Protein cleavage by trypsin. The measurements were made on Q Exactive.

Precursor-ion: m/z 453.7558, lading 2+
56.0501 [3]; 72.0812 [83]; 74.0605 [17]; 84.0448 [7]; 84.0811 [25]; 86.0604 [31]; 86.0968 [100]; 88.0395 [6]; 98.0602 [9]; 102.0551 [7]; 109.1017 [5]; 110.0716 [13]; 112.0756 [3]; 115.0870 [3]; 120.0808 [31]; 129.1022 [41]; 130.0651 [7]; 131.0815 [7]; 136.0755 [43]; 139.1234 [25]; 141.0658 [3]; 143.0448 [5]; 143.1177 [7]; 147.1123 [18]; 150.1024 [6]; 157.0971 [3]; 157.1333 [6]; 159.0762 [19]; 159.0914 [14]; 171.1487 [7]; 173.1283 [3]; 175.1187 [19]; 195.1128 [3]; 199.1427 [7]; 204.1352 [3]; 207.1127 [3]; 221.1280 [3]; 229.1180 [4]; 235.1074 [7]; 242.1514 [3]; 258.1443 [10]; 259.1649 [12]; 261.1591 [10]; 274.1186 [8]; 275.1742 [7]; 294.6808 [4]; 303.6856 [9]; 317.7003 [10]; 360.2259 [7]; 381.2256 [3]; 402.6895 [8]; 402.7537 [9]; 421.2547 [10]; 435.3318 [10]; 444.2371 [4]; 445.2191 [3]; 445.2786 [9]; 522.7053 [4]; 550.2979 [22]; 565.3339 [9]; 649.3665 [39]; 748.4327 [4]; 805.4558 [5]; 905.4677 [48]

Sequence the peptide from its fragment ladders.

The neutral mass calculated from the precursor m/z 453.7558 and charge 2+ is 905.497 Da.

We read the y series from the C-terminus, starting from water plus a proton (19.018):
y1 175.1187: +156.1009 = R
y3 421.2547: +246.1360 = possibly F + V
y4 550.2979: +129.0432 = E
y5 649.3665: +99.0686 = V
y6 748.4327: +99.0662 = V
y7 805.4558: +57.0231 = G
Remainder from the last y ion to MH+: 101.05 = T

Take a proton (1.007) as the start and read the b series from the N-terminus:
b2 159.0762: +158.0689 = possibly A + S, or G + T
b3 258.1443: +99.0681 = V

These steps get as far as TGVVE<gap 246.1360>R, leaving the gaps open.

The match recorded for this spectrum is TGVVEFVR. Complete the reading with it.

The gap of 246.1360 is FV, calculated 246.137.
The whole peptide comes to 905.497 Da, against 905.497 measured.

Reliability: 99%
What each peak is: y1 (175.1187), y3 (421.2547), y4 (550.2979), y5 (649.3665), y6 (748.4327), y7 (805.4558), b2 (159.0762), b3 (258.1443), b2-H2O (141.0658), a1 (74.0605), a2 (131.0815), immonium V (72.0812), immonium E-H2O (84.0448), immonium E (102.0551), immonium F (120.0808)